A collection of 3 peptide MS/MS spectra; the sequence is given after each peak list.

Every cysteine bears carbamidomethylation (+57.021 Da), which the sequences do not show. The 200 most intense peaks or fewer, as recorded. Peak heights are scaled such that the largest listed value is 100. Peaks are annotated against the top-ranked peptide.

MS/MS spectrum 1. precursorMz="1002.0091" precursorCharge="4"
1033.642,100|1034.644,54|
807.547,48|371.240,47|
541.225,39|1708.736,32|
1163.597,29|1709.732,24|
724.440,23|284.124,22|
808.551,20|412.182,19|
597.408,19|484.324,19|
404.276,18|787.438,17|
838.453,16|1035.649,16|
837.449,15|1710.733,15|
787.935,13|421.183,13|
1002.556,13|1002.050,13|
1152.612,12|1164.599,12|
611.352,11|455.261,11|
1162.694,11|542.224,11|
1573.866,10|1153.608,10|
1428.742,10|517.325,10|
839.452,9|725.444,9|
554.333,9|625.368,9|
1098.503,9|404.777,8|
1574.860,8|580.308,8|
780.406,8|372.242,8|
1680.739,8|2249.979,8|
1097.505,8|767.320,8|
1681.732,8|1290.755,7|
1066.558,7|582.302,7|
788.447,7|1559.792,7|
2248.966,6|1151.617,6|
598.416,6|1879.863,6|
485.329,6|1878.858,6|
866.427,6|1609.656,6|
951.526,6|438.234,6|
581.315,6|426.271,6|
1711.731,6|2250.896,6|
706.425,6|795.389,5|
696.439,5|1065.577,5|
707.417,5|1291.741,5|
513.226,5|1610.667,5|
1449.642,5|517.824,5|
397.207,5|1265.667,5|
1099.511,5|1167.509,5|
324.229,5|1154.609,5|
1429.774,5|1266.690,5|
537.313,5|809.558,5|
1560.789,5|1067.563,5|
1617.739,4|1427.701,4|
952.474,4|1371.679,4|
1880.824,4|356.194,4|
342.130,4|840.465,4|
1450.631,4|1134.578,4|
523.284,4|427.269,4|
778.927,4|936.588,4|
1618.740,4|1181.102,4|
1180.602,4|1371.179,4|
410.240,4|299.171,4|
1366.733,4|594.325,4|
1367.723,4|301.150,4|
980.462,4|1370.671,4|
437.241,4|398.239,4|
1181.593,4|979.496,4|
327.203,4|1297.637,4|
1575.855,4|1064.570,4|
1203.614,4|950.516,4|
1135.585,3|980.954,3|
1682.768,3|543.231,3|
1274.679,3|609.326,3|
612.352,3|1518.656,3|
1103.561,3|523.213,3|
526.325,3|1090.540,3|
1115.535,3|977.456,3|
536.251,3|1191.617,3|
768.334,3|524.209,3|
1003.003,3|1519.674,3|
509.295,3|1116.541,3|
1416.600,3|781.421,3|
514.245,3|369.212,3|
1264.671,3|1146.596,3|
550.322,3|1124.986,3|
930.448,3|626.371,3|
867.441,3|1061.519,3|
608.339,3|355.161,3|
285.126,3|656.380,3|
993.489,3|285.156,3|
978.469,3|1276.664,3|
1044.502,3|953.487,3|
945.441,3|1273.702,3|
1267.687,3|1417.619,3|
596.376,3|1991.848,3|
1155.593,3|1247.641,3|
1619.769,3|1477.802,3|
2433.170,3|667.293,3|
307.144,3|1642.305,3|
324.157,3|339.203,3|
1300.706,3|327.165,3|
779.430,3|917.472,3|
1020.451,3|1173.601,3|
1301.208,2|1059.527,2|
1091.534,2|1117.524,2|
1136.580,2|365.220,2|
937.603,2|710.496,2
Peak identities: 371.240 = y3 +PRV, 484.324 = y4 +I, 597.408 = y5 +L, 710.496 = y6 +I, 807.547 = y7 +P, 404.276 = y7(2+), 936.588 = y8 +E, 1033.642 = y9 +P, 517.325 = y9(2+), 1162.694 = y10 +E, 1290.755 = y11 +Q, 1573.866 = y14 +PGE, 787.438 = y14(2+), 1370.671 = y24(2+), 952.474 = y35(4+), 398.239 = b4, 455.261 = b5 +G, 554.333 = b6 +V, 611.352 = b7 +G, 724.440 = b8 +I, 950.516 = b10 +PE, 1065.577 = b11 +D, 1152.612 = b12 +S, 1265.667 = b13 +I, 1273.702 = y11-NH3, 778.927 = y14-NH3(2+), 438.234 = b5-NH3, 537.313 = b6-NH3, 594.325 = b7-NH3, 706.425 = b8-H2O, 707.417 = b8-NH3, 1134.578 = b12-H2O, 1247.641 = b13-H2O, 427.269 = a5, 696.439 = a8, 284.124 = int(PGE), 285.156 = int(QGV), 299.171 = int(VAQ), 324.157 = int(PEP), 324.229 = int(PIL), 327.203 = int(GVGI), 342.130 = int(PED), 355.161 = int(QEP), 356.194 = int(VAQG), 397.207 = int(GIPE), 412.182 = int(PGEQ), 437.241 = int(PEPI), 541.225 = int(PGEQE), 550.322 = int(PEPIL), 285.126 = int(PGE) M+1, 372.242 = y3 M+1, 404.777 = y7(2+) M+1, 485.329 = y4 M+1, 517.824 = y9(2+) M+1, 542.224 = int(PGEQE) M+1, 543.231 = int(PGEQE) M+2, 598.416 = y5 M+1, 612.352 = b7 M+1, 725.444 = b8 M+1, 779.430 = y14-NH3(2+) M+1, 787.935 = y14(2+) M+1, 808.551 = y7 M+1, 809.558 = y7 M+2, 1034.644 = y9 M+1, 1035.649 = y9 M+2, 1135.585 = b12-H2O M+1, 1136.580 = b12-H2O M+2, 1153.608 = b12 M+1, 1154.609 = b12 M+2, 1371.179 = y24(2+) M+1, 1371.679 = y24(2+) M+2, 1574.860 = y14 M+1, 1575.855 = y14 M+2
Possible sequences:
- VVAQGVGIPEDSIFTMADRGECVPGEQEPEPILIPRV (very high)
Species: Homo sapiens

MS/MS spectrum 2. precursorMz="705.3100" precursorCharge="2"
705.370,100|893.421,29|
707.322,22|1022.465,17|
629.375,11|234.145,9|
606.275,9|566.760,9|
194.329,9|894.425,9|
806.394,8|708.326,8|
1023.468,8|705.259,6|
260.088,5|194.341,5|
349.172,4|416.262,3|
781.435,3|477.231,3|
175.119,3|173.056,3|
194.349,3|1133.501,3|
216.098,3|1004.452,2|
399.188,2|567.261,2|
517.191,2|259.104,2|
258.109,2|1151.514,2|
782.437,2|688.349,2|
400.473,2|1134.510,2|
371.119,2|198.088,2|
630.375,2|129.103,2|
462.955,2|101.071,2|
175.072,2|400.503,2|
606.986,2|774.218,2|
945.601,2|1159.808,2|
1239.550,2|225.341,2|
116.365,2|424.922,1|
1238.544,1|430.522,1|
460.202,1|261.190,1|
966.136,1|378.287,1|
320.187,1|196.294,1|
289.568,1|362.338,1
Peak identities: 234.145 = y2 +SK, 349.172 = y3 +D, 477.231 = y4 +Q, 606.275 = y5 +E, 707.322 = y6 +T, 806.394 = y7 +V, 893.421 = y8 +S, 1022.465 = y9 +E, 173.056 = b2 +GN[+0.9840], 260.088 = b3 +S, 517.191 = b5 +QE, 129.103 = y1-H2O, 460.202 = y4-NH3, 1004.452 = y9-H2O, 1133.501 = y10-NH3, 566.760 = y10-H2O(2+), 371.119 = b4-NH3, 198.088 = int(SQ-H2O), 216.098 = int(SQ), 258.109 = int(QE), 101.071 = imm. Q, 567.261 = y10-H2O(2+) M+1, 708.326 = y6 M+1, 894.425 = y8 M+1, 1023.468 = y9 M+1, 1134.510 = y10-NH3 M+1
Possible sequences:
- GN[+0.9840]SQESVTEQDSK (high)
- GNSQ[+0.9840]ESVTEQDSK (very low)

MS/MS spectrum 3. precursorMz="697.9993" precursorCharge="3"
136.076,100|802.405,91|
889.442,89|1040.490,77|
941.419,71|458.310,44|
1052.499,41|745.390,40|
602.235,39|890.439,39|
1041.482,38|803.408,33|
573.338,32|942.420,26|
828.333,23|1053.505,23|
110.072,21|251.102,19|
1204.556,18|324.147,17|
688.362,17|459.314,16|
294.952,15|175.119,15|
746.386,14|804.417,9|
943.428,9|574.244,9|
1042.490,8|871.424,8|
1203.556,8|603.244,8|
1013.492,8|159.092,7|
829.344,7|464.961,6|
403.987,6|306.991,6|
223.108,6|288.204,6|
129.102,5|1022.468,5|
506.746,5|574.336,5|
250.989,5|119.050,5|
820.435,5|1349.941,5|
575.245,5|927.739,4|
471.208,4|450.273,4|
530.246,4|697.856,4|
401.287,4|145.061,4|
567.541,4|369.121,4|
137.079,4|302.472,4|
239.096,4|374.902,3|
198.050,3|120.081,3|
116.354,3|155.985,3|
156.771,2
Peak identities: 175.119 = y1 +R, 288.204 = y2 +L, 401.287 = y3 +L, 458.310 = y4 +G, 573.338 = y5 +D, 688.362 = y6 +D, 745.390 = y7 +G, 802.405 = y8 +G, 889.442 = y9 +S, 1052.499 = y10 +Y, 602.235 = b4, 828.333 = b6 +PE, 941.419 = b7 +I, 471.208 = b7(2+), 1040.490 = b8 +V, 1203.556 = b9 +Y, 871.424 = y9-H2O, 1022.468 = b8-H2O, 251.102 = a2, 574.244 = a4, 145.061 = int(SG), 324.147 = int(WH), 110.072 = imm. H, 136.076 = imm. Y, 159.092 = imm. W, 137.079 = imm. Y M+1, 459.314 = y4 M+1, 574.336 = y5 M+1, 575.245 = a4 M+1, 603.244 = b4 M+1, 803.408 = y8 M+1, 804.417 = y8 M+2, 890.439 = y9 M+1, 942.420 = b7 M+1, 943.428 = b7 M+2, 1053.505 = y10 M+1
Possible sequences:
- N[+0.9840]YWHPEIVYSGGDDGLLR (very high)
Species: Homo sapiens

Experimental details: The sample was taken from Homo sapiens. Fragment ions were generated by HCD.